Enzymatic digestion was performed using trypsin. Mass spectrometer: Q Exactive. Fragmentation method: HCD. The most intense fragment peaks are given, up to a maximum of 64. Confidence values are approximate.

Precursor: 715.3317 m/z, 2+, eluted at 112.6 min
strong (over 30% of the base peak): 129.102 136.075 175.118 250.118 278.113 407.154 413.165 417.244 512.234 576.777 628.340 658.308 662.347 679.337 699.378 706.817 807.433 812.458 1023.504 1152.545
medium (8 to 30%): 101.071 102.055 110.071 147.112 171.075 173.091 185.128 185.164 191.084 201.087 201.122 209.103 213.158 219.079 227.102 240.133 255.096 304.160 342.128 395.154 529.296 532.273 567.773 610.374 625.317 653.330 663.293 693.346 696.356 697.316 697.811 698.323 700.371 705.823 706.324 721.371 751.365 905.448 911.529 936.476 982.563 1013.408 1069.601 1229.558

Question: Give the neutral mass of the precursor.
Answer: 1428.649 Da, where the mass equals 2 times (m/z − 1.00728).

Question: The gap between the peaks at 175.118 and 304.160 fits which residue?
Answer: The separation is 129.042, consistent with glutamate (E) at residue mass 129.043.

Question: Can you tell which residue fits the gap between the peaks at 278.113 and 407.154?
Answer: Gap 129.041: glutamate (E), residue mass 129.043.

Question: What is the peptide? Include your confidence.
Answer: NYESEKFDIER
Match probability: 0.99
Alternative assignments: none

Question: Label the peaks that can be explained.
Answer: imm E (102.055); imm Y (136.075); y1 (175.118); a2 (250.118); b2 (278.113); y2 (304.160); b3 (407.154); y3 (417.244); y4 (532.273); y9-H2O++ (567.773); y9++ (576.777); y10++ (658.308); y5 (679.337); parent-H2O++ (706.324); parent-NH3++ (706.817); y6 (807.433); y7 (936.476); b8 (1013.408); y8 (1023.504); y9 (1152.545)

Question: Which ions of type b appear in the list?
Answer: b2, b3 and b8.

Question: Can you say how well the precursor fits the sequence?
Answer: The calculated m/z equals 715.3333; accordingly, the error equals -2.3 ppm.

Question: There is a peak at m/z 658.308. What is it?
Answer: The identity of the m/z 658.308 peak is y10++: the last 10 residues (YESEKFDIER), charge 2+.